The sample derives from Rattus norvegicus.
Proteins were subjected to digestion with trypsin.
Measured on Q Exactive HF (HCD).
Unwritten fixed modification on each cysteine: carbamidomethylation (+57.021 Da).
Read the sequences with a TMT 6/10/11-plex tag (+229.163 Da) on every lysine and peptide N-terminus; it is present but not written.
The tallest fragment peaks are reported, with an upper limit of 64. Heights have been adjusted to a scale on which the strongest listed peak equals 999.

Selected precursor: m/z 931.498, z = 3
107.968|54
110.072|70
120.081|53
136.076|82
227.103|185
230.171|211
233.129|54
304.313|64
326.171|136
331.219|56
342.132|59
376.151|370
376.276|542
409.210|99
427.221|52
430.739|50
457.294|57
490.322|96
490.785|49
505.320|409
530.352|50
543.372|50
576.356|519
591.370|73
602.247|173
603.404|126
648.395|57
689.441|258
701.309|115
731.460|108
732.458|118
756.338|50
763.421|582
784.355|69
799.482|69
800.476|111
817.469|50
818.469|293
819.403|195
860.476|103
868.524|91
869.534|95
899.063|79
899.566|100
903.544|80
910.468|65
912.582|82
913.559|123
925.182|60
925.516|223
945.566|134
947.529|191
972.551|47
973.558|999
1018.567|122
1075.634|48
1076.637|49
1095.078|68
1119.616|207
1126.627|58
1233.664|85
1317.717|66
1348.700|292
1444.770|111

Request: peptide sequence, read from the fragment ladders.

With m/z 931.498 and charge 3+, the precursor has a neutral mass of 2791.472 Da.

y ladder from the C-terminus, baseline water + proton = 19.018:
y1 376.276: +357.258 = K(+229.16)
y2 505.320: +129.044 = E
y3 576.356: +71.036 = A
y4 689.441: +113.085 = L/I
y6 947.529: +258.088 = a gap consistent with E + E
y7 1018.567: +71.038 = A
y8 1119.616: +101.049 = T
y? 1444.770: +325.154 = residues left unassigned
Last y -> MH+ (whole peptide): 1347.71 = residues left unassigned

From a start of one proton (1.007), the b ions read from the N-terminal end:
b1 331.219: +330.212 = T with the terminal +229.16
b3 591.370: +260.151 = a gap that could be F + L/I
b4 648.395: +57.025 = G
b5 763.421: +115.026 = D
b6 860.476: +97.055 = P
b7 973.558: +113.082 = L/I
b9 1233.664: +260.106 = a gap that could be L/I + M(+15.99), or P + Y
b10 1348.700: +115.036 = D

Partial sequence: T{260.151}GDPL{260.106}D{325.154}TA{258.088}LAEK. Any L could be I.

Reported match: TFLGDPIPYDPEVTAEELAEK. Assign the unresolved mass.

FL accounts for the 260.151 gap (calc. 260.152).
PY accounts for the 260.106 gap (calc. 260.116).
PEV accounts for the 325.154 gap (calc. 325.164).
EE accounts for the 258.088 gap (calc. 258.085).
Whole peptide: calculated 2791.457 Da, measured 2791.472.

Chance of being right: 99%
Annotated peaks: F immonium 120.081 | Y immonium 136.076 | int. PE 227.103 | intact tag 230.171 | int. DPI 326.171 | b(1) 331.219 | int. DPE 342.132 | int. PYD 376.151 | y(1) 376.276 | int. PEVT 427.221 | y(2) 505.320 | y(3) 576.356 | b(3) 591.370 | int. PYDPE 602.247 | b(4) 648.395 | y(4) 689.441 | b(5) 763.421 | y(5)-H2O 800.476 | b(6) 860.476 | y(14) 2+ 910.468 | a(7) 945.566 | y(6) 947.529 | b(7) 973.558 | y(7) 1018.567 | y(8) 1119.616 | b(9) 1233.664 | b(10) 1348.700 | y(11) 1444.770